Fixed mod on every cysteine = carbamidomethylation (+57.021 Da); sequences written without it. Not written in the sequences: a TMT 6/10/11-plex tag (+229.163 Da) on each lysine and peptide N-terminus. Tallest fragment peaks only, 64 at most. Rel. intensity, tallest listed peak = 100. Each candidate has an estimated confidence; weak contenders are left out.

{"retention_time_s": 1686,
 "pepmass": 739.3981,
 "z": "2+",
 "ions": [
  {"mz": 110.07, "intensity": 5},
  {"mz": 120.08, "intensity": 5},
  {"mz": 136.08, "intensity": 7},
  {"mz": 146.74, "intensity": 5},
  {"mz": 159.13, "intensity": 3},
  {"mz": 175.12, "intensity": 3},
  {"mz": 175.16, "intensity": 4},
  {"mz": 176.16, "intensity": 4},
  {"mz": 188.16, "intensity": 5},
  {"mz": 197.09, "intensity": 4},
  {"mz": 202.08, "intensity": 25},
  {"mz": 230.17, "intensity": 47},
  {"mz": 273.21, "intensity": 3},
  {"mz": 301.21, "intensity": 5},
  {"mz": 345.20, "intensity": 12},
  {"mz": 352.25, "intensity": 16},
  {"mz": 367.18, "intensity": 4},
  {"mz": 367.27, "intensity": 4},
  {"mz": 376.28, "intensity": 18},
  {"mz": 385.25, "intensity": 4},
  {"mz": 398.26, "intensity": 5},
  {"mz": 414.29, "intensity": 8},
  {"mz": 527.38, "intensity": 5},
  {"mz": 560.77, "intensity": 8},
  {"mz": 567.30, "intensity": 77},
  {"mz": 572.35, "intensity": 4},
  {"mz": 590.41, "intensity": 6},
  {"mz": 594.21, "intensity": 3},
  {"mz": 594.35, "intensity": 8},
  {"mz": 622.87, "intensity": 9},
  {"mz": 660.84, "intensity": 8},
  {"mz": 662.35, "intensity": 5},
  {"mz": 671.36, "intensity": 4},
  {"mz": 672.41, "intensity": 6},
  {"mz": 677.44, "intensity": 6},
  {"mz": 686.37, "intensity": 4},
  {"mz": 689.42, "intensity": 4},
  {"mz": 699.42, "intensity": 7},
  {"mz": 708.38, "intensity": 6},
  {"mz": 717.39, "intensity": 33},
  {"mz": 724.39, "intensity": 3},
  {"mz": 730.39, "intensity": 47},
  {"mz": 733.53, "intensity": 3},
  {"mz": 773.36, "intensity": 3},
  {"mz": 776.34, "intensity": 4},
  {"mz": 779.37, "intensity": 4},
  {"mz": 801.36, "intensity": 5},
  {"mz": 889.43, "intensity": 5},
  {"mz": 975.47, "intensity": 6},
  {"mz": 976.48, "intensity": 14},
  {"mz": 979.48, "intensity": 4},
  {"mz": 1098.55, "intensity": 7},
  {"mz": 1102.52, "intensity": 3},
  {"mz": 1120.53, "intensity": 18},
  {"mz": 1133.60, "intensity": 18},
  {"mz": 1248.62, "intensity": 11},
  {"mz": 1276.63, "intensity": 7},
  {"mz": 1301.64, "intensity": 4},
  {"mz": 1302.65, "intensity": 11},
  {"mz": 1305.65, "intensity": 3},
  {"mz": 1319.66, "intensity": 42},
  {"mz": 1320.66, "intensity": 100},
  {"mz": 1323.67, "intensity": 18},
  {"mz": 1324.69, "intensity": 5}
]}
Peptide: unassigned
Precursor neutral mass: 1476.782 Da

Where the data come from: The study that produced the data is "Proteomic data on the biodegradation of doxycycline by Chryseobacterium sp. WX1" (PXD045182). Taxonomy: Chryseobacterium sp. P567. Peptides were produced with trypsin as the protease. Spectra were acquired by HCD fragmentation; the instrument was Orbitrap Exploris 480.